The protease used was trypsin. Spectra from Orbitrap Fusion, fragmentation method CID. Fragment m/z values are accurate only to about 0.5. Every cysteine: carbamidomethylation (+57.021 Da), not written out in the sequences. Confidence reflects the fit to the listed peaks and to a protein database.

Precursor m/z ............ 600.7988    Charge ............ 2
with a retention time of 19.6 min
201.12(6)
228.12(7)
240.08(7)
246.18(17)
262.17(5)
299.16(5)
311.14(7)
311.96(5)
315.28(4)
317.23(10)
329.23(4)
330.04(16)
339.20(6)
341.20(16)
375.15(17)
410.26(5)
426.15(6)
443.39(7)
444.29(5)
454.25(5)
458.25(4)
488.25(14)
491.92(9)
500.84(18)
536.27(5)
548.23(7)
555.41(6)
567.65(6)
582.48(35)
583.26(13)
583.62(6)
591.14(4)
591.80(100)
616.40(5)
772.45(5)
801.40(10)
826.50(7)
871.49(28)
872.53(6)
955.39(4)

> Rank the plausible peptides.
AEQQQQLEAR (firm)

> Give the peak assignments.
- 201.12: b2+
- 228.12: y2-H2O+
- 246.18: y2+
- 311.14: b3-H2O+
- 329.23: b3+
- 375.15: y3+
- 488.25: y4+
- 491.92: y8-H2O++
- 500.84: y8++
- 591.80: prec-H2O++
- 616.40: y5+
- 826.50: b7+
- 955.39: b8+

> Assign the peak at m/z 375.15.
m/z 375.15 is due to y3+, that is, the last 3 residues (EAR), charge 1+.

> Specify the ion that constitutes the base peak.
What appears at m/z 591.80 is prec-H2O++, namely the whole peptide after loss of water.

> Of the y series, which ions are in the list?
y2, y3, y4, y5 and y8.